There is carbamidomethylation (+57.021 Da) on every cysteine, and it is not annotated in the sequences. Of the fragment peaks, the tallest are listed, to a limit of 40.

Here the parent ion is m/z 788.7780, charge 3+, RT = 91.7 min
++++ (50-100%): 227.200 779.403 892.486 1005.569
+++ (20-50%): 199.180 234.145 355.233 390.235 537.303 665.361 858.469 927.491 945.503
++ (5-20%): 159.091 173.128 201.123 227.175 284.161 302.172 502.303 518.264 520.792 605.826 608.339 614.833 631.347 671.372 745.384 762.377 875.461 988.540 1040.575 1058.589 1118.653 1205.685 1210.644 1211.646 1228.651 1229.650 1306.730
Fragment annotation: 234.145 [y2], 390.235 [y4], 537.303 [y5], 608.339 [y6], 665.361 [y7], 779.403 [y8], 892.486 [y9], 1005.569 [y10], 1118.653 [y11], 1205.685 [y12], 1306.730 [y13], 227.175 [b2], 355.233 [b3], 502.303 [b4], 631.347 [b5], 745.384 [b7], 858.469 [b8], 945.503 [b9], 1058.589 [b10], 762.377 [y8-NH3], 875.461 [y9-NH3], 988.540 [y10-NH3], 927.491 [b9-H2O], 1040.575 [b10-H2O], 1228.651 [b12-H2O], 199.180 [a2], 173.128 [LS-CO internal], 201.123 [LS internal], 284.161 [SIT-H2O internal], 302.172 [SIT internal], 518.264 [LQFE internal], 1229.650 [b12-H2O isotope]
Top candidate: LLQFEGGLSITSLIINGAFGVSK
Assignment confidence: 99%
Lower-ranked matches: n/a
Formula: C109H178N26O32
Calculated mass: 2363.3100 Da
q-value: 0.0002
Protein match: Dolichyl-diphosphooligosaccharide--protein glycosyltransferase subunit 2 (OstDelta, Q7K110)
Residues: 201-223
Observed mass: 2363.312 Da
Residues the ladder does not order: G20-V21, S22-K23

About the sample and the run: Organism of origin: Drosophila melanogaster. Recorded for this sample: material: ovary; extract: streptavidin-enriched biotinylated peptides. Proteins were subjected to digestion with trypsin. Instrument: Orbitrap Eclipse; fragmentation: HCD.